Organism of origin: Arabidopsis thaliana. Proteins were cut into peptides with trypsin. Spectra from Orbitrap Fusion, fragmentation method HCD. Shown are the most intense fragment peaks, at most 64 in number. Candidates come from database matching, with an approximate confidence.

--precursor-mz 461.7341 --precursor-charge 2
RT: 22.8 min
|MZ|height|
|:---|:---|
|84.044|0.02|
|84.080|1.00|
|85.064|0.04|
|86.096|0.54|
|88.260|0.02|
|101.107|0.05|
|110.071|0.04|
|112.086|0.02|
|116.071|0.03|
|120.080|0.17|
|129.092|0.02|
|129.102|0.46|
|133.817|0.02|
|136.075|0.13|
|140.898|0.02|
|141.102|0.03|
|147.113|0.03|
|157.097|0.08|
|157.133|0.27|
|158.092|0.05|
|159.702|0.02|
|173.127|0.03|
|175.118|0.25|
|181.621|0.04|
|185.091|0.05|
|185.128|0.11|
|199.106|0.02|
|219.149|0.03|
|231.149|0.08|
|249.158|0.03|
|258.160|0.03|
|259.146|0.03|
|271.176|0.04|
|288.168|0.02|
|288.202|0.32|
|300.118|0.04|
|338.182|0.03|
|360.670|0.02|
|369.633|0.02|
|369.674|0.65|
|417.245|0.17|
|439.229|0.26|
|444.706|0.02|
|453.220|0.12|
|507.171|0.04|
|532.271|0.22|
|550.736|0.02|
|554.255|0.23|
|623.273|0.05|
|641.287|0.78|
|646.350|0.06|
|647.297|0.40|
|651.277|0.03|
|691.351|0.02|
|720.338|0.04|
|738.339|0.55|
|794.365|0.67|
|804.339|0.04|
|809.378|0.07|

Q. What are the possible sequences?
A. {"IAPSDTYR": "high"}

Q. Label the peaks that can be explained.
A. 175.12 is y1; 338.18 is y2; 439.23 is y3; 554.26 is y4; 641.29 is y5; 738.34 is y6; 369.67 is y6++; 809.38 is y7; 185.13 is b2; 158.09 is y1-NH3; 623.27 is y5-H2O; 360.67 is y6-H2O++; 157.13 is a2; 453.22 is prec-NH3++; 157.10 is int(PS-CO); 185.09 is int(PS); 300.12 is int(PSD); 86.10 is immonium L/I; 112.09 is immonium R-NH3; 136.08 is immonium Y

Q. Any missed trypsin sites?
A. Missed sites: 0.

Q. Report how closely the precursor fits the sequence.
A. Theoretical m/z 461.7351; mass error -2.1 ppm.